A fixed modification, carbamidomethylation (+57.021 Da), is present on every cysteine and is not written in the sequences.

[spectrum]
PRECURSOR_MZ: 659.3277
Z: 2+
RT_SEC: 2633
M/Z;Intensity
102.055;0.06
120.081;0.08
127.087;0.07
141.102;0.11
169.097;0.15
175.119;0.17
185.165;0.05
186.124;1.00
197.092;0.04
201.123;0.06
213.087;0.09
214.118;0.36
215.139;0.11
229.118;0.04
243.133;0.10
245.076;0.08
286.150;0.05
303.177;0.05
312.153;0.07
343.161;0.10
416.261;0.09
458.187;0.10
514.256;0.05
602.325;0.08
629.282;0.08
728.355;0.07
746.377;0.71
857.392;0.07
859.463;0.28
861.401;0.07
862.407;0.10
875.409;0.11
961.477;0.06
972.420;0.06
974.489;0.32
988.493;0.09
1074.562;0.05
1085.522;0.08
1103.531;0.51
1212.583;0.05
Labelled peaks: 102.055 [imm(E)] | 175.119 [y1] | 186.124 [a2] | 197.092 [b2-NH3] | 201.123 [internal-LS] | 214.118 [b2] | 215.139 [internal-EL-CO] | 229.118 [internal-VE] | 243.133 [internal-EL] | 245.076 [internal-ED] | 286.150 [y2-NH3] | 303.177 [y2] | 343.161 [b3] | 416.261 [y3] | 458.187 [b4] | 602.325 [y5] | 746.377 [y7] | 859.463 [y8] | 974.489 [y9] | 1085.522 [y10-H2O] | 1103.531 [y10]
Sequence: NVEDLSGGELQR isolated at M+1 - 0.90
Share of listed intensity explained: 75%
Backbone bonds with an ion: 8 of 11
Observed mass: 1316.641 Da (M+1 peak)
Order not fixed by the main ion series: N1-V2, S6-G7, G8-E9
Probable second peptide in the scan: EAFDEVDMAHR [z=2] - 514.256 [y4] | 629.282 [y5] | 728.355 [y6] | 857.392 [y7] | 972.420 [y8]

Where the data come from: Organism: Homo sapiens. Sample details: strain: VCaP; material: prostate cancer cell line. Proteolysis was carried out with trypsin. Fragmentation by HCD; spectra measured on Q Exactive Plus.